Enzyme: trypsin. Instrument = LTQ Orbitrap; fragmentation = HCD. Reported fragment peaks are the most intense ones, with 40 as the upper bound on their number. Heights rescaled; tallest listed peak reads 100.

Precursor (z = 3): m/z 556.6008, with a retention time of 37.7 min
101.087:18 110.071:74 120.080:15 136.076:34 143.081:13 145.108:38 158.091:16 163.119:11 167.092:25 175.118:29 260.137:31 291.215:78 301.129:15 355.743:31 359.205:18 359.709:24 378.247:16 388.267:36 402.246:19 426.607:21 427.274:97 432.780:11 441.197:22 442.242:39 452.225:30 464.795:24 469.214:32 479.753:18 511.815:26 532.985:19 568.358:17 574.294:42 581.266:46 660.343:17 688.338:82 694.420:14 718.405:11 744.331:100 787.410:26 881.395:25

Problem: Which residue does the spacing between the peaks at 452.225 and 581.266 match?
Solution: The spacing of 129.041 matches glutamate (E), whose residue mass is 129.043.

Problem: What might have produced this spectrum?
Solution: [iTRAQ4plex]-DVTNNVHYENYR
Conf.: very high

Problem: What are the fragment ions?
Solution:
175.12 → y1
452.23 → y3
581.27 → y4
744.33 → y5
881.40 → y6
441.20 → y6++
260.14 → b1
359.21 → b2
574.29 → b4
688.34 → b5
787.41 → b6
158.09 → y1-NH3
442.24 → b3-H2O
660.34 → a5
301.13 → internal HY
110.07 → imm H
136.08 → imm Y
145.11 → cleaved tag

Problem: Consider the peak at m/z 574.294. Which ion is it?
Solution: m/z 574.294 is assigned as b4, that is, the first 4 residues (DVTN), charge 1+.

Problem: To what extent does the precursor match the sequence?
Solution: -0.9 ppm, based on a calculated m/z of 556.6013.

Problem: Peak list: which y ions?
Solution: y1, y3, y4, y5 and y6.

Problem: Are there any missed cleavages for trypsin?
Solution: None were missed.